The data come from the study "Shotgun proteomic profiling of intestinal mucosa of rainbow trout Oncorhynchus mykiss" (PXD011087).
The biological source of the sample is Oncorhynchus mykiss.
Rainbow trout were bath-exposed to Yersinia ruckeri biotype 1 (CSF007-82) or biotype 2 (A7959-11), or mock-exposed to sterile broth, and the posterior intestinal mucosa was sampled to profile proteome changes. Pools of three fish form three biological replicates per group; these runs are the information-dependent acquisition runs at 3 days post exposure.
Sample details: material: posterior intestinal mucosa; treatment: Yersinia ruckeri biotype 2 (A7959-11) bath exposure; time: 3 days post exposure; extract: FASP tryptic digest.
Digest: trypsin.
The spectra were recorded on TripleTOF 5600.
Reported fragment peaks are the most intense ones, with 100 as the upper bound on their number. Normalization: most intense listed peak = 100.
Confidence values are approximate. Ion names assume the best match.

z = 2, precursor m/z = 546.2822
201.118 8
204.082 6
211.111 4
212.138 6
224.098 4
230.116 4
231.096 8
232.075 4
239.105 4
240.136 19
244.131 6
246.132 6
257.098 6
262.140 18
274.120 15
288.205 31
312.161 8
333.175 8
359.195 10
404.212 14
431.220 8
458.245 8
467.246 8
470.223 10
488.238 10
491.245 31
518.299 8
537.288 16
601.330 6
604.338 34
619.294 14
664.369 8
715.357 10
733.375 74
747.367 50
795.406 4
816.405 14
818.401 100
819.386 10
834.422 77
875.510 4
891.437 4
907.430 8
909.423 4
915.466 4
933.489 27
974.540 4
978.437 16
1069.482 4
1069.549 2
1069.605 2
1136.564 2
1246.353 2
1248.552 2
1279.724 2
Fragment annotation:
y2 +DK: 262.140
y3 +A: 333.175
y4 +A: 404.212
y5 +S: 491.245
y6 +I: 604.338
y7 +E: 733.375
y8 +T: 834.422
y9 +V: 933.489
y9 2+: 467.246
b4: 359.195
b5 +E: 488.238
b6 +I: 601.330
y2-H2O: 244.131
y7-H2O: 715.357
y8-H2O: 816.405
y9-H2O: 915.466
y9-H2O 2+: 458.245
b3-H2O: 240.136
b5-H2O: 470.223
prec-H2O 2+: 537.288
int SAA: 230.116
Suggested sequence: GTVTEISAADK (99%)
Modified residues: none
Precursor mass error: -0.7 ppm
Cleavages seen: 8 of 10
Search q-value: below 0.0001
Measured neutral mass: 1090.550 Da
Stretches of unproven order: G1-T2, D10-K11